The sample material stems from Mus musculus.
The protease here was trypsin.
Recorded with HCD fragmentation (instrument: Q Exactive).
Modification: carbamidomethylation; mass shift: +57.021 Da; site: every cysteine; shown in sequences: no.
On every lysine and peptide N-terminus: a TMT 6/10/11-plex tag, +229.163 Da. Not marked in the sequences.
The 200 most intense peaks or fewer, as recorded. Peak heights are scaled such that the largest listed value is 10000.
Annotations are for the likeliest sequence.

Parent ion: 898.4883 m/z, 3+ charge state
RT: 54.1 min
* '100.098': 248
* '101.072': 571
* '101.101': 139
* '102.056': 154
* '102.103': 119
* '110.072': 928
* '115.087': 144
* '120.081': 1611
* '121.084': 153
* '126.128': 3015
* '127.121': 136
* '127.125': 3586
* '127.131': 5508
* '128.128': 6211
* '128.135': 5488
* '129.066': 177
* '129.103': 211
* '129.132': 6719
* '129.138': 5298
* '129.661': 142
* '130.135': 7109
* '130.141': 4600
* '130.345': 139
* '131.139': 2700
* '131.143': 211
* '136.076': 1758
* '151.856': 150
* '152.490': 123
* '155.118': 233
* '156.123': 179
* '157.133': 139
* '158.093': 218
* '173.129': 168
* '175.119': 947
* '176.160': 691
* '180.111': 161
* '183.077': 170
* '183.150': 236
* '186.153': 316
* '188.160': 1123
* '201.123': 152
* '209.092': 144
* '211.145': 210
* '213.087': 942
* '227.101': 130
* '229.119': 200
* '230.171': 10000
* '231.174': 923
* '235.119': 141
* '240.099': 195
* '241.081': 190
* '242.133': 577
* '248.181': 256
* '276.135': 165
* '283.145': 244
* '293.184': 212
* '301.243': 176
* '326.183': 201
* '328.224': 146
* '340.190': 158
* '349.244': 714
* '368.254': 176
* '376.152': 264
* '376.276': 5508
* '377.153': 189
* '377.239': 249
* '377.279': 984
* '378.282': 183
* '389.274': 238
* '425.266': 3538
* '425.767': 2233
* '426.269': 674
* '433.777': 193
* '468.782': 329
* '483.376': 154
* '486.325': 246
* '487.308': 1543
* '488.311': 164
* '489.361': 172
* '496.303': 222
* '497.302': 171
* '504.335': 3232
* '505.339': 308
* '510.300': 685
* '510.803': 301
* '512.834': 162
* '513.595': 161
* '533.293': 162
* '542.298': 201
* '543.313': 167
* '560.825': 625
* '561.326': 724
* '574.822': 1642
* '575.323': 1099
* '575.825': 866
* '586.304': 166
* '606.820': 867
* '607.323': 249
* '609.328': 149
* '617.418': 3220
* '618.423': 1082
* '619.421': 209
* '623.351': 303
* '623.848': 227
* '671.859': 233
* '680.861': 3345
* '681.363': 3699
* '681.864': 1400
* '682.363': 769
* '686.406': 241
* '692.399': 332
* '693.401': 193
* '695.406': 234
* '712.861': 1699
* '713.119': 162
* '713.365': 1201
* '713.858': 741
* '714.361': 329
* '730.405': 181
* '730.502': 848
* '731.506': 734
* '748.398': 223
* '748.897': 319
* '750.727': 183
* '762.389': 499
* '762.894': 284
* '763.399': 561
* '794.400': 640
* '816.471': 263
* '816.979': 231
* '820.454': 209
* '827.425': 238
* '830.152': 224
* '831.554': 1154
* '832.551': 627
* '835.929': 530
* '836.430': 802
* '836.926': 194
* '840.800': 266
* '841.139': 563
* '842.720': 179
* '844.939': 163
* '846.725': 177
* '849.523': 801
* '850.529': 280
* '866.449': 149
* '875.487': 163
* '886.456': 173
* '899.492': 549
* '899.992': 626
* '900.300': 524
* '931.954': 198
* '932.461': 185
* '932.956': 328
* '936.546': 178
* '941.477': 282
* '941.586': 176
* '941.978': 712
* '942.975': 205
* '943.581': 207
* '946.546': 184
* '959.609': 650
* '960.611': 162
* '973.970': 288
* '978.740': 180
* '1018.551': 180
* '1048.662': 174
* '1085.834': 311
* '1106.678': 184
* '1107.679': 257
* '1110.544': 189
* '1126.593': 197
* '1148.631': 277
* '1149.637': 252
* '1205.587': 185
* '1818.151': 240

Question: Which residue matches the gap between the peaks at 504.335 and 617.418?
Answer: Difference 113.083, in line with leucine or isoleucine (L/I) (residue mass 113.084).

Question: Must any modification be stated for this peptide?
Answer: Yes. Modification entry: oxidation on M5.

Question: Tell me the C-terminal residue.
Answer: Lysine (K)

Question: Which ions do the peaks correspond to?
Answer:
ion	m/z
y1	376.276
y2	504.335
y3	617.418
y4	730.502
y5	831.554
y6	959.609
y7	1106.678
b1	377.239
b3	849.523
b3^2+	425.266
b4^2+	468.782
b5^2+	542.298
b6^2+	606.820
b8^2+	712.861
b9^2+	794.400
b11^2+	931.954
y2-18	486.325
y2-17	487.308
b5-18^2+	533.293
b6-64	1148.631
b12-17^2+	973.970
a1	349.244
internal EP-18	209.092
internal PD	213.087
internal EP	227.101
internal FQ	276.135
internal TLL	328.224
internal PDY	376.152
immonium Q	101.072
immonium E	102.056
immonium F	120.081
immonium Y	136.076
tag ion	230.171
tag reporter	126.128
tag reporter	127.121
tag reporter	127.125
tag reporter	127.131
tag reporter	128.128
tag reporter	128.135
tag reporter	129.132
tag reporter	129.138
tag reporter	130.135
tag reporter	130.141
tag reporter	131.139
tag reporter	131.143
immonium F 13C	121.084
tag ion 13C	231.174
y1 13C	377.279
y1 13C2	378.282
b3^2+ 13C	425.767
b3^2+ 13C2	426.269
y2-17 13C	488.311
y2 13C	505.339
b6^2+ 13C	607.323
y3 13C	618.423
y3 13C2	619.421
b8^2+ 13C	713.365
y4 13C	731.506
y5 13C	832.551
b3 13C	850.529
b11^2+ 13C	932.461
b11^2+ 13C2	932.956
y6 13C	960.611
b6-64 13C	1149.637

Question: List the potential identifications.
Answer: FKDSM[+15.9949]EPDYFQTLLQK
Probability correct: 99%